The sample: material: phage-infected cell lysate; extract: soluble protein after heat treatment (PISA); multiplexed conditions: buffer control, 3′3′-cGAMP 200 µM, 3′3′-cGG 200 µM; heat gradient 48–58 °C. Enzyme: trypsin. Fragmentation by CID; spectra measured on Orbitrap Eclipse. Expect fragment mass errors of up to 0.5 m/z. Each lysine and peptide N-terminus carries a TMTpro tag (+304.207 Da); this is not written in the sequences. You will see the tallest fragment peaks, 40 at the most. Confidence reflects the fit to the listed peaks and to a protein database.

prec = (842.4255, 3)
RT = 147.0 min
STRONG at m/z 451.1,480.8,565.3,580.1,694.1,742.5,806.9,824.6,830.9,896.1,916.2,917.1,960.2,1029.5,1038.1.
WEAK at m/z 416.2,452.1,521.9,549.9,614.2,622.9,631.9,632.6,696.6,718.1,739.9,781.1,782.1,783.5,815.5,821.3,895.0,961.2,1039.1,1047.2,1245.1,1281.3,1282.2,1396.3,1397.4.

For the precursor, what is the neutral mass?
Evaluating 3 × (m/z − 1.00728) gives 2524.255 Da.

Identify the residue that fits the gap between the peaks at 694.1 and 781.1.
The spacing of 87.0 matches serine (S), whose residue mass is 87.0.

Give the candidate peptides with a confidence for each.
TLAQLESSFDSM(ox)NSNEK
Conf.: 0.99

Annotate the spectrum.
1038.1 b16 2+, 451.1 y1, 806.9 b12-H2O 2+, 694.1 y3, 960.2 b6, 916.2 b14 2+, 742.5 b11 2+, 580.1 y2, 783.5 y11 2+, 895.0 y5, 1047.2 b7, 1281.3 b9, 1396.3 b10, 961.2 b6 isotope, 815.5 b12 2+, 452.1 y1 isotope, 1397.4 b10 isotope, 696.6 y9 2+, 781.1 y4, 718.1 b4, 622.9 y8 2+, 1282.2 b9 isotope, 739.9 y10 2+